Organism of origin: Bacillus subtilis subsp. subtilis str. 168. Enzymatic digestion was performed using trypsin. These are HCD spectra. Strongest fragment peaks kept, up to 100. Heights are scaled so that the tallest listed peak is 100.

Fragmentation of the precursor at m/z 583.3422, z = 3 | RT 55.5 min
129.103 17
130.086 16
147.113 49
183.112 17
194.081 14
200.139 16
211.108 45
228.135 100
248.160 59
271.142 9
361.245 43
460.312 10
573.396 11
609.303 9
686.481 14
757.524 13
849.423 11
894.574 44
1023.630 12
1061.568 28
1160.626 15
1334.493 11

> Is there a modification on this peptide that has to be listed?
No, none.

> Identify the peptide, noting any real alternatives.
VQVGNNLEHALLVLTK (99%)

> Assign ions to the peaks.
129.103	y1-18
130.086	y1-17
147.113	y1
200.139	a2
211.108	b2-17
228.135	b2
248.160	y2
271.142	internal VGN
361.245	y3
460.312	y4
573.396	y5
686.481	y6
757.524	y7
894.574	y8
1023.630	y9

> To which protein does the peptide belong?
Cyclic di-AMP receptor B (darB, O31698), residues 27 to 42.

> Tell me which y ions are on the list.
y1, y2, y3, y4, y5, y6, y7, y8 and y9.

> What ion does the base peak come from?
The peak at m/z 228.135 is b2: the first 2 residues (VQ), charge 1+.